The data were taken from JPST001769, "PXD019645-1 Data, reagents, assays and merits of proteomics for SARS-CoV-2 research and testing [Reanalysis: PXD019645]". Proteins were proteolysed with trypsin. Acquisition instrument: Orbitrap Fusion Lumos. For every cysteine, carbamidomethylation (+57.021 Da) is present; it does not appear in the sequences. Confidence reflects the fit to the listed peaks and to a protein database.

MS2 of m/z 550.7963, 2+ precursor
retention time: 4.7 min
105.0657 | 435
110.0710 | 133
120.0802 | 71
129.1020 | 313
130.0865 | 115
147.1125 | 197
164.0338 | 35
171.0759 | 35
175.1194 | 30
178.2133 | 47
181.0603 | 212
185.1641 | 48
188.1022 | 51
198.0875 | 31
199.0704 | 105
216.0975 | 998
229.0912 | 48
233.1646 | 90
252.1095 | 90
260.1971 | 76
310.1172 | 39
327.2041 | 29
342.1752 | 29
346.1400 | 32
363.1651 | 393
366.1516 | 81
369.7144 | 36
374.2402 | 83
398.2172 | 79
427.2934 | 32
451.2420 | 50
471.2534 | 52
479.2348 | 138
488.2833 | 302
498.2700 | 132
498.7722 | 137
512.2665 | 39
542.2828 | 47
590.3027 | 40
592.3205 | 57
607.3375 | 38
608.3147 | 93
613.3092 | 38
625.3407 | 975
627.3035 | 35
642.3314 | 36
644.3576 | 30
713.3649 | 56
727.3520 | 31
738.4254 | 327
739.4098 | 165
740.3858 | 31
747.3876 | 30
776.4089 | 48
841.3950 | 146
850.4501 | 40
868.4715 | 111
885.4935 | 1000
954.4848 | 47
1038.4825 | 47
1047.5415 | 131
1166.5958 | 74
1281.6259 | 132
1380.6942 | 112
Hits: {"SQFIHNNLK": "99%"}
Precursor error: +0.5 ppm | Share of listed intensity explained: 72% | Bond coverage: 7 of 8 | Residues whose order the peaks leave open: S1-Q2
Peak labels: 147.1125 [y1], 260.1971 [y2], 374.2402 [y3], 488.2833 [y4], 625.3407 [y5], 738.4254 [y6], 369.7144 [y6(2+)], 885.4935 [y7], 216.0975 [b2], 363.1651 [b3], 613.3092 [b5], 727.3520 [b6], 841.3950 [b7], 954.4848 [b8], 129.1020 [y1-H2O], 130.0865 [y1-NH3], 471.2534 [y4-NH3], 608.3147 [y5-NH3], 868.4715 [y7-NH3], 198.0875 [b2-H2O], 199.0704 [b2-NH3], 346.1400 [b3-NH3], 188.1022 [a2], 542.2828 [precursor-NH3(2+)], 229.0912 [NN internal], 252.1095 [HN internal], 342.1752 [NNL internal], 366.1516 [HNN internal], 398.2172 [FIH internal], 479.2348 [IHNN internal], 110.0710 [imm H], 120.0802 [imm F]